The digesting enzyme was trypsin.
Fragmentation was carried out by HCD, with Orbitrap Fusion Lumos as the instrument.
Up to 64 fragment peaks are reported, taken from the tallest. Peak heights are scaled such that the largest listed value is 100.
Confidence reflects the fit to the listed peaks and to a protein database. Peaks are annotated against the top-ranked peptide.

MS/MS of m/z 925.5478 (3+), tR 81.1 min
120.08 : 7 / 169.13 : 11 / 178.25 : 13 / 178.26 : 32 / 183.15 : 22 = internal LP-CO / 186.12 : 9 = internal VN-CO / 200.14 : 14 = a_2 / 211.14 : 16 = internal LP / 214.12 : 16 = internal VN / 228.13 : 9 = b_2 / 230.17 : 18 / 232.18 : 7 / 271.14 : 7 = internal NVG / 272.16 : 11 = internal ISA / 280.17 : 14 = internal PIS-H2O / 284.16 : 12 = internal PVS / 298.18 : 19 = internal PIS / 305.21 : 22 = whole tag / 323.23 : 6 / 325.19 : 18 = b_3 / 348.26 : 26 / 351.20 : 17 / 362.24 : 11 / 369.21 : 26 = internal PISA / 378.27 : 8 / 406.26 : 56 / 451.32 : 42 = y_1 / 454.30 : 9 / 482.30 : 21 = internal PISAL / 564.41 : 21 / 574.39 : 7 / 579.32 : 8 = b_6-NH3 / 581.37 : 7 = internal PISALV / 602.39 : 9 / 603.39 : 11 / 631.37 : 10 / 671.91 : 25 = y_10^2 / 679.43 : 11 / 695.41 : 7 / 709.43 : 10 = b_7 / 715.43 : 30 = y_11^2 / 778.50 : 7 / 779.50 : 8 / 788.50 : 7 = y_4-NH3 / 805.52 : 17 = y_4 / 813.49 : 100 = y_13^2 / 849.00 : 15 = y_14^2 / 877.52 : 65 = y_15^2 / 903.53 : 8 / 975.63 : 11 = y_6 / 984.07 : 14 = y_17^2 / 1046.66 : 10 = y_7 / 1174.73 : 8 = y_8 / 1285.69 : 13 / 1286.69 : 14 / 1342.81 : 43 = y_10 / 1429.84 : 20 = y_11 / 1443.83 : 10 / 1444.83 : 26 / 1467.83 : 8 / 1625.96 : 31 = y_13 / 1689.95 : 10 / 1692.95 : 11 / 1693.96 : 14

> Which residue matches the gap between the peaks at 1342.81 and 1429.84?
Gap 87.03: serine (S), residue mass 87.03.

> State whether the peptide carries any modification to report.
Yes - a TMTpro tag on K25.

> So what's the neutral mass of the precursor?
Neutral mass = 3 × (m/z − 1.00728) = 2773.622 Da.

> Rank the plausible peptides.
NLPISALVNVGAPVSPAQAGLPTRK[TMTpro], 0.99

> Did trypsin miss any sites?
Yes, 1: after R24.

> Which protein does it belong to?
Nascent polypeptide-associated complex subunit alpha, muscle-specific form (Naca, P70670), residues 480 to 504.